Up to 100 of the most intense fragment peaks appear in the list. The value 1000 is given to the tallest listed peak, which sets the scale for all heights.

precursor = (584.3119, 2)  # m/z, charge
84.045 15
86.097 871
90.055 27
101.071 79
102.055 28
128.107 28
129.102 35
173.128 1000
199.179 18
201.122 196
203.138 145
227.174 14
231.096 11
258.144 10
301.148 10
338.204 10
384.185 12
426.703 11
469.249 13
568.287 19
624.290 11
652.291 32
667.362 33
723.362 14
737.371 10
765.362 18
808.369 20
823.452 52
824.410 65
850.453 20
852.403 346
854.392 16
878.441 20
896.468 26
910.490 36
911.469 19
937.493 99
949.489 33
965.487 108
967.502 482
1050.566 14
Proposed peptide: TVGSGVVTEILA with a sodium ion in place of a proton (+21.982 Da) (unlocalised)
Chance of being right: 0.90
Protein: Elongation factor Tu (tufB, A0A0K2G9S8)
Residues: 390-401
Organism: Nitrospira moscoviensis
Precursor neutral mass: 1166.609 Da
Fragment ions:
L/I immonium	86.097
y1	90.055
a2	173.128
internal-IL-CO	199.179
b2	201.122
y2	203.138
internal-IL	227.174
b3	258.144
internal-VGSG	301.148
b5-H2O	384.185
y5	568.287
y6	667.362
y8	823.452
a9	824.410
b9	852.403
y9	910.490
a10	937.493
y10-H2O	949.489
b10	965.487
y10	967.502

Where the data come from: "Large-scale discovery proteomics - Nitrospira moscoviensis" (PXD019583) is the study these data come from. Sample source (organism): Nitrospira moscoviensis. Digestion: trypsin. The mass spectrometer was Q Exactive.